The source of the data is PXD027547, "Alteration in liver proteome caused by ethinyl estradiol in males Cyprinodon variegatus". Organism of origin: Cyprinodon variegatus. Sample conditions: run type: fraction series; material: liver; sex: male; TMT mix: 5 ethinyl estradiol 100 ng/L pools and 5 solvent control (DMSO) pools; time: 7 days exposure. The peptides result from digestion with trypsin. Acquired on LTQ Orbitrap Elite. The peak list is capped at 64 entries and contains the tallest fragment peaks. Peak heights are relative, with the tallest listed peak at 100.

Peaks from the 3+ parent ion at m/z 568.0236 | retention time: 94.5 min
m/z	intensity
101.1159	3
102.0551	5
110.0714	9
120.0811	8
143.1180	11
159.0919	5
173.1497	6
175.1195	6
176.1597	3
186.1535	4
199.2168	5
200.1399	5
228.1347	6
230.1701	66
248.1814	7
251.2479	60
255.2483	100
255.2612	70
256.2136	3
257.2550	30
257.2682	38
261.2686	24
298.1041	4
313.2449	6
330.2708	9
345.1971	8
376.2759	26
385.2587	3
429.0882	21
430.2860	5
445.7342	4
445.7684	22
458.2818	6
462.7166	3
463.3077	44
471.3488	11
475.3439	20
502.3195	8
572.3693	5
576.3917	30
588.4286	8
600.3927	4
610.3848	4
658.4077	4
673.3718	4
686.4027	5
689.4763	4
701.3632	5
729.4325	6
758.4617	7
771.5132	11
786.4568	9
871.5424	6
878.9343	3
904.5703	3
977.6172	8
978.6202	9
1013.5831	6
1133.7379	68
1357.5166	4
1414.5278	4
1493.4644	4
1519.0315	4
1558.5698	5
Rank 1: LK(tmt)EEGLNIISK(tmt) 99%
Modifications: a TMT 6/10/11-plex tag on K2 and a TMT 6/10/11-plex tag on K11
Formula: C71[13C]8H138N16[15N]2O22
Monoisotopic mass: 1701.0442 Da
Precursor error: +2.8 ppm
Share of listed intensity explained: 24%
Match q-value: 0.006
Protein: Alpha-aminoadipic semialdehyde synthase, mitochondrial (A0A3Q2FFP1)
Protein positions: 862-872
Protein's organism: Cyprinodon variegatus
Order not shown by the fragments: L1-K2, L6-N7
Assigned peaks: 102.0551 = imm. E | 230.1701 = tag ion | 376.2759 = y1 | 463.3077 = y2 | 471.3488 = b2 | 576.3917 = y3 | 600.3927 = b3 | 689.4763 = y4 | 729.4325 = b4 | 758.4617 = a5 | 786.4568 = b5 | 1013.5831 = b7